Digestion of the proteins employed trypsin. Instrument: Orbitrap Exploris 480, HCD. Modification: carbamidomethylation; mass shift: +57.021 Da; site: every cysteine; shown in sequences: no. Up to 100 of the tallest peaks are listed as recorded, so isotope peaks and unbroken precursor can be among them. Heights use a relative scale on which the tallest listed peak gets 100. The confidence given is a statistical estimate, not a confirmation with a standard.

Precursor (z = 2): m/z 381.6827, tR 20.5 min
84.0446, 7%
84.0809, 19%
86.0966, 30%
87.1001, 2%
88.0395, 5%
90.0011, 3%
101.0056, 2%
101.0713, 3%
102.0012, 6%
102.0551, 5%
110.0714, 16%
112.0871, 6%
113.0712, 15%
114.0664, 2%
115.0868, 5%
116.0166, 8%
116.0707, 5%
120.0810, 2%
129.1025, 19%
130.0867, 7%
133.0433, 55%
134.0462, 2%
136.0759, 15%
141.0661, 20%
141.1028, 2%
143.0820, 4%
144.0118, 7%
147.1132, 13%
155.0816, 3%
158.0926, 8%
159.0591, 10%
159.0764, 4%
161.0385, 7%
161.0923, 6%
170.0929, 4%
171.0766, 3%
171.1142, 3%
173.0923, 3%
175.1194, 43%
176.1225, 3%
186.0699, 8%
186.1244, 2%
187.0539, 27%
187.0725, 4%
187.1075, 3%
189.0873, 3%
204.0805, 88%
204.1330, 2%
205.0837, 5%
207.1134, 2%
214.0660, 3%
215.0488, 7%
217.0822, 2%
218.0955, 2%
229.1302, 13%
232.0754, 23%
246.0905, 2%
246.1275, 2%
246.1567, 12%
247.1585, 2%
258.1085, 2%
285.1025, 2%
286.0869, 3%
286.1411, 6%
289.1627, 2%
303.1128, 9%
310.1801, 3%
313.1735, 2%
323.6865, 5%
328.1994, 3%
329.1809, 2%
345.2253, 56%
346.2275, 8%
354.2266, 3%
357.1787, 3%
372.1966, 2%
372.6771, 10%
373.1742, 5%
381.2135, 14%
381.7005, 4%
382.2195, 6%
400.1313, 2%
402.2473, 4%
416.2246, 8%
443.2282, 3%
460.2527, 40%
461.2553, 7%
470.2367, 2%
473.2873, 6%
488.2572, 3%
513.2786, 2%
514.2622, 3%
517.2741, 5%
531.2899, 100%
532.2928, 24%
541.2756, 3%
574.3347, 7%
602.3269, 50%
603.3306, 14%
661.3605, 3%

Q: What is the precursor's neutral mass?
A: Using (m/z − 1.00728) × 2, the mass is 761.351 Da.

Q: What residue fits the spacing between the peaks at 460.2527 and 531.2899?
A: A difference of 71.0372 is observed; it matches alanine (A), residue mass 71.0371.

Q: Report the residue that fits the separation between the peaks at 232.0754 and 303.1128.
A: The gap comes to 71.0374. The residue that fits is alanine (A), residue mass 71.0371.

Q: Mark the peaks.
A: y_1 +R = 175.1194, y_2 +A = 246.1567, y_3 +V = 345.2253, y_4 +D = 460.2527, y_5 +A = 531.2899, y_6 +A = 602.3269, b_2 +CA = 232.0754, b_3 +A = 303.1128, y_1-NH3 = 158.0926, y_2-NH3 = 229.1302, y_3-NH3 = 328.1994, y_4-NH3 = 443.2282, y_5-H2O = 513.2786, y_5-NH3 = 514.2622, b_2-H2O = 214.0660, b_3-H2O = 285.1025, b_4-H2O = 400.1313, a_1 = 133.0433, a_2 = 204.0805, precursor-H2O++ = 372.6771, int(AA-CO) = 115.0868, int(AA) = 143.0820, int(AD-CO) = 159.0764, int(VA) = 171.1142, int(AD) = 187.0725, int(AAD) = 258.1085, int(ADV) = 286.1411, int(AADV) = 357.1787, immonium D = 88.0395, immonium R-NH3 = 112.0871, a_1 M+1 = 134.0462, y_1 M+1 = 176.1225, a_2 M+1 = 205.0837, y_2 M+1 = 247.1585, y_3 M+1 = 346.2275, y_4 M+1 = 461.2553, y_5 M+1 = 532.2928, y_6 M+1 = 603.3306

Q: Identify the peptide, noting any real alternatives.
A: CAADVAR (prob. 0.99)
Probable co-eluting peptide: TSTAINR, 2+, precursor 381.71. Ions: b_2 = 189.0873, y_2 = 289.1627, y_3 = 402.2473, y_4 = 473.2873, y_5 = 574.3347, y_6 = 661.3605